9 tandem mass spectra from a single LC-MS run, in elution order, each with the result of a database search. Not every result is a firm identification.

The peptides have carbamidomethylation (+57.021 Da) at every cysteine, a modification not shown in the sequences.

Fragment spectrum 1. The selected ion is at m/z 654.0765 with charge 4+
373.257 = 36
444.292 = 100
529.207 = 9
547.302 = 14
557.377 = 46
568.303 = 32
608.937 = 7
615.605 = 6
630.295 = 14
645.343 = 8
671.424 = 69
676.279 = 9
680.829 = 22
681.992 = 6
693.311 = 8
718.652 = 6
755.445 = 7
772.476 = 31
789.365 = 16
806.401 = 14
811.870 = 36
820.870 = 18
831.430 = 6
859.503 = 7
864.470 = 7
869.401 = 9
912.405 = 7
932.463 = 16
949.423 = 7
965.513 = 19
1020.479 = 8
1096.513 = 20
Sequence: QCKEFIKNDNTFDNSTNIAVVR 0.90
Elemental formula: C111H177N33O38S | Mass error: +4.4 ppm | Bonds covered: 9 of 21 | Neutral mass: 2612.277 Da
Annotation:
373.257 = 36 [y_3]
444.292 = 100 [y_4]
529.207 = 9 [b_4-NH3]
547.302 = 14 [?]
557.377 = 46 [y_5]
568.303 = 32 [?]
608.937 = 7 [?]
615.605 = 6 [?]
630.295 = 14 [b_10-H2O++]
645.343 = 8 [?]
671.424 = 69 [y_6]
676.279 = 9 [b_5-NH3]
680.829 = 22 [b_11-H2O++]
681.992 = 6 [?]
693.311 = 8 [b_5]
718.652 = 6 [?]
755.445 = 7 [y_7-NH3]
772.476 = 31 [y_7]
789.365 = 16 [b_6-NH3]
806.401 = 14 [b_6]
811.870 = 36 [b_13-H2O++]
820.870 = 18 [b_13++]
831.430 = 6 [?]
859.503 = 7 [y_8]
864.470 = 7 [?]
869.401 = 9 [?]
912.405 = 7 [b_15-H2O++]
932.463 = 16 [?]
949.423 = 7 [?]
965.513 = 19 [?]
1020.479 = 8 [?]
1096.513 = 20 [?]

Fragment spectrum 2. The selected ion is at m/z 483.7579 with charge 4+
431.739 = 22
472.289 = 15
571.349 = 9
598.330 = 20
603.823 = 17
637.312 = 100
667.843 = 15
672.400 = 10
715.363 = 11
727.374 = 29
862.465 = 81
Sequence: VRNDLEETLPKPYMAR 0.90
Elemental formula: C84H138N24O26S | Mass error: +4.7 ppm | Bonds covered: 4 of 15 | Neutral mass: 1931.002 Da
Annotation:
431.739 = 22 [y_7++]
472.289 = 15 [?]
571.349 = 9 [?]
598.330 = 20 [b_5]
603.823 = 17 [?]
637.312 = 100 [y_5]
667.843 = 15 [y_11++]
672.400 = 10 [?]
715.363 = 11 [?]
727.374 = 29 [b_6]
862.465 = 81 [y_7]

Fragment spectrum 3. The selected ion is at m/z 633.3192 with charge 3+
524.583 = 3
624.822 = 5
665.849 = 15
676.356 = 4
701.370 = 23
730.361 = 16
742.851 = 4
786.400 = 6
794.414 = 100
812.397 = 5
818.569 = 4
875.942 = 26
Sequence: FYWAPTREDRIGVCK 0.90
Elemental formula: C86H128N24O23S | Mass error: +2.8 ppm | Bonds covered: 4 of 14 | Neutral mass: 1896.936 Da
Annotation:
524.583 = 3 [?]
624.822 = 5 [?]
665.849 = 15 [y_11++]
676.356 = 4 [?]
701.370 = 23 [y_12++]
730.361 = 16 [?]
742.851 = 4 [?]
786.400 = 6 [?]
794.414 = 100 [y_13++]
812.397 = 5 [?]
818.569 = 4 [?]
875.942 = 26 [y_14++]

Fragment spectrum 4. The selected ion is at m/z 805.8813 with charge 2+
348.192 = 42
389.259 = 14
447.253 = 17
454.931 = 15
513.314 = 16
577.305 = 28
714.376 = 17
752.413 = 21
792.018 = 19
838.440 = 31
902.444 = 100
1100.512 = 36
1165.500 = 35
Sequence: SFLVM[+15.9949]DPNNPM[+15.9949]SVK 0.90
Elemental formula: C69H111N17O23S2 | Mass error: +0.0 ppm | Bonds covered: 4 of 13 | Neutral mass: 1609.748 Da
Annotation:
348.192 = 42 [b_3]
389.259 = 14 [?]
447.253 = 17 [b_4]
454.931 = 15 [?]
513.314 = 16 [?]
577.305 = 28 [y_5]
714.376 = 17 [?]
752.413 = 21 [?]
792.018 = 19 [?]
838.440 = 31 [y_8-CH4SO]
902.444 = 100 [y_8]
1100.512 = 36 [?]
1165.500 = 35 [?]

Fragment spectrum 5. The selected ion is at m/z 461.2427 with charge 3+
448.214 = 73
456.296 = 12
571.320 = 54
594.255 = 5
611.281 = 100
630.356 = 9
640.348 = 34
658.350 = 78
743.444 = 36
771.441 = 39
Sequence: RSLVDSLYGTDR 0.90
Elemental formula: C58H96N18O21 | Mass error: +4.7 ppm | Bonds covered: 5 of 11 | Neutral mass: 1380.706 Da
Annotation:
448.214 = 73 [y_4]
456.296 = 12 [b_4]
571.320 = 54 [b_5]
594.255 = 5 [y_5-NH3]
611.281 = 100 [y_5]
630.356 = 9 [a_6]
640.348 = 34 [b_6-H2O]
658.350 = 78 [b_6]
743.444 = 36 [a_7]
771.441 = 39 [b_7]

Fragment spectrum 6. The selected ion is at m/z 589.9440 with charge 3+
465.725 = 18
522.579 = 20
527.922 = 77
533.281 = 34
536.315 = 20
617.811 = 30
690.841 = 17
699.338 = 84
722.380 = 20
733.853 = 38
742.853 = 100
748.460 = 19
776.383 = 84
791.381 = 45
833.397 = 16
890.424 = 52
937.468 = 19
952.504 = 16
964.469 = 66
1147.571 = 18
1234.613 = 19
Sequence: DAPSYSEKNWGGGFPR 0.99
Elemental formula: C79H110N22O25 | Mass error: +5.0 ppm | Bonds covered: 8 of 15 | Neutral mass: 1766.810 Da
Annotation:
465.725 = 18 [?]
522.579 = 20 [?]
527.922 = 77 [y_14+++]
533.281 = 34 [y_5]
536.315 = 20 [?]
617.811 = 30 [y_11++]
690.841 = 17 [?]
699.338 = 84 [y_12++]
722.380 = 20 [?]
733.853 = 38 [y_13-H2O++]
742.853 = 100 [y_13++]
748.460 = 19 [?]
776.383 = 84 [y_7]
791.381 = 45 [y_14++]
833.397 = 16 [?]
890.424 = 52 [y_8]
937.468 = 19 [?]
952.504 = 16 [?]
964.469 = 66 [?]
1147.571 = 18 [y_10]
1234.613 = 19 [y_11]

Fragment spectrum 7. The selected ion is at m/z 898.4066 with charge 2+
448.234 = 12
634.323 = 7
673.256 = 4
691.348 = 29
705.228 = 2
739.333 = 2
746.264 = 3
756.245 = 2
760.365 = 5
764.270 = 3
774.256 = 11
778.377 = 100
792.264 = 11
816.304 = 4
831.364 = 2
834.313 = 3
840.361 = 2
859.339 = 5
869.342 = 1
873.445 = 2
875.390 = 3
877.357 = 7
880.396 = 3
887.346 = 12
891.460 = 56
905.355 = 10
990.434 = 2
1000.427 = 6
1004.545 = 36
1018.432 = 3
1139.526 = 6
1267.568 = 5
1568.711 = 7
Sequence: DATGWDQMLDM[+15.9949]VELR 0.60
Neutral mass: 1794.799 Da
Annotation:
448.234 = 12 [?]
634.323 = 7 [?]
673.256 = 4 [?]
691.348 = 29 [?]
705.228 = 2 [?]
739.333 = 2 [?]
746.264 = 3 [?]
756.245 = 2 [?]
760.365 = 5 [y_6-H2O]
764.270 = 3 [?]
774.256 = 11 [?]
778.377 = 100 [y_6]
792.264 = 11 [?]
816.304 = 4 [?]
831.364 = 2 [?]
834.313 = 3 [?]
840.361 = 2 [?]
859.339 = 5 [?]
869.342 = 1 [?]
873.445 = 2 [y_7-H2O]
875.390 = 3 [?]
877.357 = 7 [a_8]
880.396 = 3 [?]
887.346 = 12 [b_8-H2O]
891.460 = 56 [y_7]
905.355 = 10 [b_8]
990.434 = 2 [a_9]
1000.427 = 6 [b_9-H2O]
1004.545 = 36 [?]
1018.432 = 3 [b_9]
1139.526 = 6 [?]
1267.568 = 5 [?]
1568.711 = 7 [?]

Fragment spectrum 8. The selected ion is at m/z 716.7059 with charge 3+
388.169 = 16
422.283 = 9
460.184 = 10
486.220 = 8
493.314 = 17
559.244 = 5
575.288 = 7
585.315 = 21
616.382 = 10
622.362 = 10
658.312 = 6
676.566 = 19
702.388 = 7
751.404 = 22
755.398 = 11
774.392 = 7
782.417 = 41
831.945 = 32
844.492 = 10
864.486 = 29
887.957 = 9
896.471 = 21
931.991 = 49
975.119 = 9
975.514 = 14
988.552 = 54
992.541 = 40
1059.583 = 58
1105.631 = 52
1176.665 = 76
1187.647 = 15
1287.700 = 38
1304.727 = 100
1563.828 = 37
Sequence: ADVAEVCVQALQLEEAKFK 0.99
Elemental formula: C94H154N24O31S | Mass error: +1.2 ppm | Bonds covered: 13 of 18 | Neutral mass: 2147.096 Da
Annotation:
388.169 = 16 [internal CVQ]
422.283 = 9 [y_3]
460.184 = 10 [?]
486.220 = 8 [b_5]
493.314 = 17 [y_4]
559.244 = 5 [?]
575.288 = 7 [?]
585.315 = 21 [?]
616.382 = 10 [?]
622.362 = 10 [y_5]
658.312 = 6 [?]
676.566 = 19 [?]
702.388 = 7 [?]
751.404 = 22 [y_6]
755.398 = 11 [?]
774.392 = 7 [?]
782.417 = 41 [y_13++]
831.945 = 32 [y_14++]
844.492 = 10 [?]
864.486 = 29 [y_7]
887.957 = 9 [y_15-NH3++]
896.471 = 21 [y_15++]
931.991 = 49 [y_16++]
975.119 = 9 [?]
975.514 = 14 [y_8-NH3]
988.552 = 54 [?]
992.541 = 40 [y_8]
1059.583 = 58 [?]
1105.631 = 52 [y_9]
1176.665 = 76 [y_10]
1187.647 = 15 [?]
1287.700 = 38 [y_11-NH3]
1304.727 = 100 [y_11]
1563.828 = 37 [y_13]
Probable second peptide in the scan: FVQAGSEVSALLGR, charge 2, m/z 717.39; its peaks: 616.382 = y_6, 844.492 = y_8, 988.552 = y_10, 1059.583 = y_11, 1187.647 = y_12

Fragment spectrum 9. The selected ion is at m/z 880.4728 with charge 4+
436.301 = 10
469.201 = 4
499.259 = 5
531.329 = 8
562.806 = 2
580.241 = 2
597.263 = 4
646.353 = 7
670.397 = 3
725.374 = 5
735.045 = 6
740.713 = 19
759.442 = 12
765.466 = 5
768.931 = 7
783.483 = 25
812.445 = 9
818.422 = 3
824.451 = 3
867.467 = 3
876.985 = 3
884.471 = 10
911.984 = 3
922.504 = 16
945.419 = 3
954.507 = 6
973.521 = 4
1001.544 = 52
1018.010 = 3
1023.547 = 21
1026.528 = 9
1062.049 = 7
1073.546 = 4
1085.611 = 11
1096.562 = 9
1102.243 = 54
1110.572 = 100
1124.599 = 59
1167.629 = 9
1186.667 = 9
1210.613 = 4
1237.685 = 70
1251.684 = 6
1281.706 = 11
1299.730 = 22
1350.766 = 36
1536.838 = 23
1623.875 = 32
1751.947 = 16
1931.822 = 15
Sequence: TISSQPPLKFSLPADNAQSWLLTTYLDKDIR 0.99
Elemental formula: C160H252N40O49 | Mass error: +4.7 ppm | Bonds covered: 20 of 30 | Neutral mass: 3517.862 Da
Annotation:
436.301 = 10 [?]
469.201 = 4 [?]
499.259 = 5 [b_5-H2O]
531.329 = 8 [y_4]
562.806 = 2 [y_9++]
580.241 = 2 [?]
597.263 = 4 [internal PADNAQ]
646.353 = 7 [y_5]
670.397 = 3 [internal PPLKFS]
725.374 = 5 [?]
735.045 = 6 [?]
740.713 = 19 [y_19+++]
759.442 = 12 [y_6]
765.466 = 5 [?]
768.931 = 7 [y_12++]
783.483 = 25 [?]
812.445 = 9 [y_13++]
818.422 = 3 [?]
824.451 = 3 [b_8]
867.467 = 3 [y_14-H2O++]
876.985 = 3 [?]
884.471 = 10 [b_17++]
911.984 = 3 [y_15++]
922.504 = 16 [y_7]
945.419 = 3 [?]
954.507 = 6 [?]
973.521 = 4 [?]
1001.544 = 52 [y_26+++]
1018.010 = 3 [y_17-NH3++]
1023.547 = 21 [y_8]
1026.528 = 9 [y_17++]
1062.049 = 7 [y_18++]
1073.546 = 4 [?]
1085.611 = 11 [?]
1096.562 = 9 [?]
1102.243 = 54 [y_29+++]
1110.572 = 100 [y_19++]
1124.599 = 59 [y_9]
1167.629 = 9 [?]
1186.667 = 9 [b_11]
1210.613 = 4 [y_21++]
1237.685 = 70 [y_10]
1251.684 = 6 [?]
1281.706 = 11 [b_12-H2O]
1299.730 = 22 [b_12]
1350.766 = 36 [y_11]
1536.838 = 23 [y_12]
1623.875 = 32 [y_13]
1751.947 = 16 [y_14]
1931.822 = 15 [?]

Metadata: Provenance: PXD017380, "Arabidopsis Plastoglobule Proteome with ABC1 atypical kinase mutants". The sample was obtained from Arabidopsis thaliana. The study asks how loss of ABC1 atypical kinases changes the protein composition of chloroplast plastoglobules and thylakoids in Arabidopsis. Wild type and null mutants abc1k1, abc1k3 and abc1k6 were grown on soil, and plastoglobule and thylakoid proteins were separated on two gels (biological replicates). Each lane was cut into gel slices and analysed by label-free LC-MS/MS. For digestion, trypsin was used. The data come from Q Exactive.